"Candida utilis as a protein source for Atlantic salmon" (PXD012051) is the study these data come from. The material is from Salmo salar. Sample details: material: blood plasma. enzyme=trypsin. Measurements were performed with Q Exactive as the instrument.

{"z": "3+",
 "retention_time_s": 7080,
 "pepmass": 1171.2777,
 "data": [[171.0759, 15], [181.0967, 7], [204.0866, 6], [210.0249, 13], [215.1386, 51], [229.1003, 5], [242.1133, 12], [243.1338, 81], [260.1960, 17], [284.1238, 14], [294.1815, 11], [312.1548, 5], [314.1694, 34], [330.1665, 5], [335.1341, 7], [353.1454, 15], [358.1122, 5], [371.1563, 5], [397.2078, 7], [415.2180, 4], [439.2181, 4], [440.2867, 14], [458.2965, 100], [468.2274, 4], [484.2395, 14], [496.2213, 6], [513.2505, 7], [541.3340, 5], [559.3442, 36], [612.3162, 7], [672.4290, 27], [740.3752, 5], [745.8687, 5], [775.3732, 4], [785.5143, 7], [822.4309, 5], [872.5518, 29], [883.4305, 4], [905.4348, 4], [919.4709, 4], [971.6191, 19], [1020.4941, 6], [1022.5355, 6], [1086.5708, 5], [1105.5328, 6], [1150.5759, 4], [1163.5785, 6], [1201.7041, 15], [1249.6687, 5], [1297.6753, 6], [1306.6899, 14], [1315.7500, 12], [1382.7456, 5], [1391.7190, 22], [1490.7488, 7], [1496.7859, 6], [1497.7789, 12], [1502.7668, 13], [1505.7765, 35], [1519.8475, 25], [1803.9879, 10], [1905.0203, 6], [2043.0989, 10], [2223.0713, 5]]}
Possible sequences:
#1 IEATSPMGLNVN[+0.9840]LEHTGQVGFNTEVSILTPTLK: likely, 65%
#2 IEATSPMGLN[+0.9840]VNLEHTGQVGFNTEVSILTPTLK: long shot, 15%
The site of the modification is ambiguous.
Precursor neutral mass: 3510.811 Da
Peak labels (top candidate):
mz,ion
215.1386,a2
229.1003,int. PM
243.1338,b2
260.1960,y2
312.1548,int. TEV-H2O
314.1694,b3
330.1665,int. TEV
397.2078,b4-H2O
415.2180,b4
440.2867,y4-H2O
458.2965,y4
484.2395,b5-H2O
513.2505,int. PMGLN
541.3340,y5-H2O
559.3442,y5
612.3162,int. PMGLNV
672.4290,y6
785.5143,y7
872.5518,y8
883.4305,b17 2+
971.6191,y9
1201.7041,y11
1249.6687,y23 2+
1297.6753,y24-H2O 2+
1306.6899,y24 2+
1315.7500,y12
1382.7456,y26-H2O 2+
1391.7190,y26 2+
1496.7859,y28-H2O 2+
1505.7765,y28 2+
1519.8475,y14
1803.9879,y17
1905.0203,y18